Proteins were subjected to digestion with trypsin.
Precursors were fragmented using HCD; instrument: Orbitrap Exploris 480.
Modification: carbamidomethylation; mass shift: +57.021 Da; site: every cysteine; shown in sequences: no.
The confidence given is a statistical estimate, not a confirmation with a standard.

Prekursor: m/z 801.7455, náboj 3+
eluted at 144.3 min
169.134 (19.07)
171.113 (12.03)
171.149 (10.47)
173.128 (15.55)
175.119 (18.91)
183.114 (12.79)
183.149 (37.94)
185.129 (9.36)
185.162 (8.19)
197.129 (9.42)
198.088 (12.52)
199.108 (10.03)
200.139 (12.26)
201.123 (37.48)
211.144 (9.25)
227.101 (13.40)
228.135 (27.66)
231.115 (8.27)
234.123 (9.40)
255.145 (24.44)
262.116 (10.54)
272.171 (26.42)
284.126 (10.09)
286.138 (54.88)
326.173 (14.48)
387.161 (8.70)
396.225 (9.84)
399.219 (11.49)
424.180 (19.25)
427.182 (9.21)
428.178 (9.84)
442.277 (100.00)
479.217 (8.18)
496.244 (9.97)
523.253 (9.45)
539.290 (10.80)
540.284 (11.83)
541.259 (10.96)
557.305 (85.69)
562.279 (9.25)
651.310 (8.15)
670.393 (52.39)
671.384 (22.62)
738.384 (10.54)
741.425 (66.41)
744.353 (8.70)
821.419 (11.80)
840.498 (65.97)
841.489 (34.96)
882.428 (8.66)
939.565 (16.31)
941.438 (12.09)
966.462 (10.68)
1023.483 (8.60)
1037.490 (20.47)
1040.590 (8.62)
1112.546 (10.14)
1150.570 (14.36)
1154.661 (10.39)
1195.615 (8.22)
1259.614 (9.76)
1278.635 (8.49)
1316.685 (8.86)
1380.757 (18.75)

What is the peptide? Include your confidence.
GDIINFDFTPEGGTVVALN[Deamidated]GIPR (near certain, 99%)

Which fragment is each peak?
ion	m/z
internal VA	171.113
internal TV-28	173.128
y(1)	175.119
internal TV-18	183.114
internal IP-28	183.149
internal AL	185.129
internal TP	199.108
internal IN-28	200.139
internal TV	201.123
internal IP	211.144
internal PE	227.101
internal IN	228.135
internal NF-28	234.123
y(2)-17	255.145
internal NF	262.116
y(2)	272.171
internal PEG	284.126
b(3)	286.138
b(4)	399.219
y(4)	442.277
b(5)-17	496.244
y(5)-17	540.284
internal PEGGTV	541.259
y(5)	557.305
y(6)	670.393
y(7)	741.425
y(8)	840.498
y(9)	939.565
b(9)	1023.483
y(10)	1040.590
y(12)	1154.661
y(14)	1380.757

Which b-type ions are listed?
b3, b4 and b9.

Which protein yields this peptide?
Chalcone isomerase domain-containing protein (Rmet_0522, Q1LR18), residues 149 to 171.

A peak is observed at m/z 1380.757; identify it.
m/z 1380.757 is y(14): the last 14 residues (PEGGTVVALNGIPR), charge 1+.